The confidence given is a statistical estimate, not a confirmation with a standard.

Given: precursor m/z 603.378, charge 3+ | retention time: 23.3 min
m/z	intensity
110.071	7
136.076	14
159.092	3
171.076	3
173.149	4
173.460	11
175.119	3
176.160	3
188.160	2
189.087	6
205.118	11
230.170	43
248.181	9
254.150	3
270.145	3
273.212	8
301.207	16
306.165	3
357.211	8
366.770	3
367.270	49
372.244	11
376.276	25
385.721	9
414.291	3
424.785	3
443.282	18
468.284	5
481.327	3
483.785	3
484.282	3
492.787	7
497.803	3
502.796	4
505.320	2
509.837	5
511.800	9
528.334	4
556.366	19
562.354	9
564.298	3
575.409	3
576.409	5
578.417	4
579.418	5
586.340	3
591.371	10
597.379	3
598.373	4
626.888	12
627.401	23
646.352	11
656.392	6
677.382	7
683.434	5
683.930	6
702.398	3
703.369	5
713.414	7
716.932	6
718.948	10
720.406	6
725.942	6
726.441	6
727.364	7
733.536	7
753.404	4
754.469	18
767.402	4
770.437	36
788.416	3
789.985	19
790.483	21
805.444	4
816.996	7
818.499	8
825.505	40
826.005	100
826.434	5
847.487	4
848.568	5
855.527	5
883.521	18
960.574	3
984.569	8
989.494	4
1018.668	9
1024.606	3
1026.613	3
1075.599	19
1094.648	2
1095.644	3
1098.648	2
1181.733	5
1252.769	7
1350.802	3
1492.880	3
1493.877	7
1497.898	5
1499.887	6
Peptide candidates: {"[TMT6plex]-GRQYLLDK[TMT6plex]K[TMT6plex]": "75%"}
Peak annotations:
ion	m/z
y1 +K[TMT6plex]	376.276
y2 +K[TMT6plex]	733.536
y2++	367.270
y3 +D	848.568
y3++	424.785
y4++ +L	481.327
y7++ +QYL	683.434
b5	847.487
b6 +L	960.574
b7 +D	1075.599
b8++ +K[TMT6plex]	716.932
parent-H2O+++	597.379
immonium Y	136.076
tag ion	230.170
y7++ 13C	683.930

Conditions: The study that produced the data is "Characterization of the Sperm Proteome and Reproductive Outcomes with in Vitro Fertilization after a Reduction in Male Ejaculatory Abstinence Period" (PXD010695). The sample comes from Homo sapiens. The sample: material: sperm from semen; clinical group: normal. Enzyme: trypsin. Acquired on Orbitrap Fusion with HCD.